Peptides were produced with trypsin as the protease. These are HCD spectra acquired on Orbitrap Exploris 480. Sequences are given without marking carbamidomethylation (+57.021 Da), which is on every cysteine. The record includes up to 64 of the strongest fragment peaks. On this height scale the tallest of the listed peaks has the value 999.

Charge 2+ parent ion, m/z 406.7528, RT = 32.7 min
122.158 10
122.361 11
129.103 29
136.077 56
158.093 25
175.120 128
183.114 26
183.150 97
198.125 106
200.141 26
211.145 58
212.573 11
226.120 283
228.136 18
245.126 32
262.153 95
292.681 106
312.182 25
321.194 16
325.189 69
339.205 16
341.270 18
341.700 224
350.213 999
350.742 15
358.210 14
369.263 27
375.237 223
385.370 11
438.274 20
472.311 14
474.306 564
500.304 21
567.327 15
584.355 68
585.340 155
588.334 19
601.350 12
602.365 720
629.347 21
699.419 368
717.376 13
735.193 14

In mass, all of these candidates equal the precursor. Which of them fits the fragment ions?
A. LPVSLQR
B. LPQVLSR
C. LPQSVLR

Option: B; peptide: LPQVLSR. Number of matched b and y ions: 5 for A, 10 for B and 7 for C.

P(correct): 99%
Peak identities: 350.213: y6++, 602.365: y5+, 474.306: y4+, 699.419: y6+, 226.120: int. PQ, 341.700: y6-NH3++, 375.237: y3+, 585.340: y5-NH3+, 175.120: y1+, 198.125: int. PQ-CO, 292.681: y5-H2O++, 183.150: a2+, 262.153: y2+, 325.189: int. PQV, 584.355: y5-H2O+, 211.145: b2+, 245.126: y2-NH3+, 200.141: int. QV-CO, 158.093: y1-NH3+, 438.274: b4+, 228.136: int. QV, 321.194: b3-H2O+, 339.205: b3+, 358.210: y3-NH3+